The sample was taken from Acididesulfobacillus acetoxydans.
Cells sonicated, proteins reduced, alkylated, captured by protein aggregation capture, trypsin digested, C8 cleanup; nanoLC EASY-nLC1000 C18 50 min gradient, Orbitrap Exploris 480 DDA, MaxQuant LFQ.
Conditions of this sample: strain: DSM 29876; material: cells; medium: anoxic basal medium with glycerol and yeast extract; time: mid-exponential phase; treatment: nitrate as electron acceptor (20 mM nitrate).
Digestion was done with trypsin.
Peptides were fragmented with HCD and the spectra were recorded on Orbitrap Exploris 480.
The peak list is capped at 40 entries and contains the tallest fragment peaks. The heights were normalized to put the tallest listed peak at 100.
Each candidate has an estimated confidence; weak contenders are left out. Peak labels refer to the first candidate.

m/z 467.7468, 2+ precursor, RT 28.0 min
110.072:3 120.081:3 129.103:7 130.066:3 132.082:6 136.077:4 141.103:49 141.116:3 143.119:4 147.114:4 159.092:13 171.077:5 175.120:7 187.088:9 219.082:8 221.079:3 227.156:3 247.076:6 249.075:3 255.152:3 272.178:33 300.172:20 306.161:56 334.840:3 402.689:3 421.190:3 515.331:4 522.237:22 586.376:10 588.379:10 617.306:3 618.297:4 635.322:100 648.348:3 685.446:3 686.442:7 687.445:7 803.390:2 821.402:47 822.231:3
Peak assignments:
y1 +R	175.12
y2 +M	306.16
y3 +D	421.19
y4 +T	522.24
y5 +L	635.32
y6 +W	821.40
b2 +IW	300.17
y5-18	617.31
y5-17	618.30
y6-18	803.39
y6-17^2	402.69
a2	272.18
internal DM-28	219.08
internal DM	247.08
immonium W	159.09
Likeliest peptide: IWLTDMR
ID confidence: 99%
Molecular formula: C42H67N11O11S
Theoretical neutral mass: 933.4742 Da
Error: +5.2 ppm
Backbone bonds with an ion: 6 of 6
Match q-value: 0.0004
Source protein: Acetate kinase (DEACI_2531, A0A8S0WZP9)
Taxon: Acididesulfobacillus acetoxydans
Residues whose order the peaks leave open: none